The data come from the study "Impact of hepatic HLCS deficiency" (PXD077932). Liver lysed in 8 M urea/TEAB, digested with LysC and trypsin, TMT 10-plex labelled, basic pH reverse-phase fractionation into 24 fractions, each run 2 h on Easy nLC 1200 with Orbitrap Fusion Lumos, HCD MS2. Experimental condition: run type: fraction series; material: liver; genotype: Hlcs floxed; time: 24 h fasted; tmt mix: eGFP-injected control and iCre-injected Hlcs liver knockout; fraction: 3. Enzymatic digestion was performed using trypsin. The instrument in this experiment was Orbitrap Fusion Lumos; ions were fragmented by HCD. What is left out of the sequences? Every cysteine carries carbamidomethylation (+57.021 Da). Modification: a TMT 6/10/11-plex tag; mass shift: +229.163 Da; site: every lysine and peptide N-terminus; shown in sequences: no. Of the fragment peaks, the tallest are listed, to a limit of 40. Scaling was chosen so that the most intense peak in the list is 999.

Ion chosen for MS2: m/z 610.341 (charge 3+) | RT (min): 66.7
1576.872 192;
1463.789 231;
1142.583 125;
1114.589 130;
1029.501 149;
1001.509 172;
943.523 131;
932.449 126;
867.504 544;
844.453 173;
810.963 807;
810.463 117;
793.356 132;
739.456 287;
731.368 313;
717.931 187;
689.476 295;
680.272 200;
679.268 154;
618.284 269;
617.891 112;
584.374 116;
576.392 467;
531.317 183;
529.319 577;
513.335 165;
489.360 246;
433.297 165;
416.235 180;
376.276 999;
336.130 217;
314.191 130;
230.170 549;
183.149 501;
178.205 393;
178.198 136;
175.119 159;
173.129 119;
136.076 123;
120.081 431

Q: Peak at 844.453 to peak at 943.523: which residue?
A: The gap comes to 99.070. The residue that fits is valine (V), residue mass 99.068.

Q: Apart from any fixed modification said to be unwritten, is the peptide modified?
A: Affirmative: oxidation on M6.

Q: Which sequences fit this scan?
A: ADIPLM(+15.99)VIIGEQER (secure, 99%)

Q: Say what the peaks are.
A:
- y1, 175.119
- tag ion, 230.170
- b2, 416.235
- b3, 529.319
- y5, 618.284
- y6, 731.368
- b5, 739.456
- y7, 844.453
- y8, 943.523

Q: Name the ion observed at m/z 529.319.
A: The identity of the m/z 529.319 peak is b3: the first 3 residues (ADI), charge 1+.

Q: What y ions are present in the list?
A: y1, y5, y6, y7 and y8.

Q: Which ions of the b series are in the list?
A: b2, b3 and b5.

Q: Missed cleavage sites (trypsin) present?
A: It has none.